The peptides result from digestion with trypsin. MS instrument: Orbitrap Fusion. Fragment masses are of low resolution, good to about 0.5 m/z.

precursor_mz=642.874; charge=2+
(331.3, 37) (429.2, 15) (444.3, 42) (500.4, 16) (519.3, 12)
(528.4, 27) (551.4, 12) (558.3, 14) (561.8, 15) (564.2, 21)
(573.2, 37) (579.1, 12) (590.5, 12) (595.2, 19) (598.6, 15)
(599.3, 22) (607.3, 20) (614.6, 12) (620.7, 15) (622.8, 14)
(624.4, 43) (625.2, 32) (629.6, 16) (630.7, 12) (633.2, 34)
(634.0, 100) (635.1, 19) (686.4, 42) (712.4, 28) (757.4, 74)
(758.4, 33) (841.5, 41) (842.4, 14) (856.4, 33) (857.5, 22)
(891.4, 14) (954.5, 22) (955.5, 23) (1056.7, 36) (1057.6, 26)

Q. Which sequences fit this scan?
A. VESLVAIEIPSK, near certain

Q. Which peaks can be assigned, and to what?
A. 331.3 [y3] | 429.2 [b4] | 444.3 [y4] | 500.4 [a5] | 528.4 [b5] | 573.2 [y5] | 599.3 [b6] | 634.0 [precursor-H2O(2+)] | 686.4 [y6] | 712.4 [b7] | 757.4 [y7] | 758.4 [y7 iso1] | 841.5 [b8] | 842.4 [b8 iso1] | 856.4 [y8] | 857.5 [y8 iso1] | 954.5 [b9] | 1056.7 [y10] | 1057.6 [y10 iso1]

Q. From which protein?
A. Uncharacterized protein (KP509_34G055000, A0A8T2QK62), residues 6488 to 6499.

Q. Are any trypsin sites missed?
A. Missed sites: 0.

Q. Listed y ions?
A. y3, y4, y5, y6, y7, y8 and y10.